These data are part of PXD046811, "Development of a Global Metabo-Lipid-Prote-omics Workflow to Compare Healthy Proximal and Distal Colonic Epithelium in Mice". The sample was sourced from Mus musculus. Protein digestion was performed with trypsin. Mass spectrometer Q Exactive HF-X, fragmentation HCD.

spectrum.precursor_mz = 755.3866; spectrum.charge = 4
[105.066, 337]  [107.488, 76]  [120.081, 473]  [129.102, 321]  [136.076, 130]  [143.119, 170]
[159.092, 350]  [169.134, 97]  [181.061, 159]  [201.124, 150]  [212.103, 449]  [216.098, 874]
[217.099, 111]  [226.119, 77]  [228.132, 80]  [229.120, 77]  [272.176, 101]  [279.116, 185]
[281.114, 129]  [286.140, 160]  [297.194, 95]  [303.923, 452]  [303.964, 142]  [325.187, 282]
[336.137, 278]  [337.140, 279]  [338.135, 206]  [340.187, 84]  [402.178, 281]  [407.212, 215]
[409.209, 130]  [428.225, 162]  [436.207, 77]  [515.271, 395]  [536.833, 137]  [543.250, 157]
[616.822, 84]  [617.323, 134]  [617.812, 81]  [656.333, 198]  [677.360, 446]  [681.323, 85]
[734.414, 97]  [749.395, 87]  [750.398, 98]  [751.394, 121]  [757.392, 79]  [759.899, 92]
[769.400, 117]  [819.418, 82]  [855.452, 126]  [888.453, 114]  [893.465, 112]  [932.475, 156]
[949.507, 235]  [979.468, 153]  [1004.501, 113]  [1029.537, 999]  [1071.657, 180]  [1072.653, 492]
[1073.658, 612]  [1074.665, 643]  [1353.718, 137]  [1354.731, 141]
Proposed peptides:
1. SQWLSEKFNLGLDFPNLPYLIDGSHK, probability 90%
Calculated monoisotopic mass: 3017.5287 Da; Error: -3.8 ppm; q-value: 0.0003; Protein: Glutathione S-transferase Mu 3 (Gstm3, P19639); Taxon: Mus musculus; Precursor neutral mass: 3017.517 Da
Assigned peaks:
mz,ion
120.081,immonium F
129.102,y1-H2O
136.076,immonium Y
159.092,immonium W
216.098,b2
217.099,b2 iso1
286.140,int GLD
325.187,int PNL
402.178,b3
428.225,y4
515.271,b4
543.250,y5
617.323,b10²⁺
656.333,y6
677.360,y12²⁺
893.465,y16²⁺
932.475,y8
1029.537,y9
1353.718,y12
1354.731,y12 iso1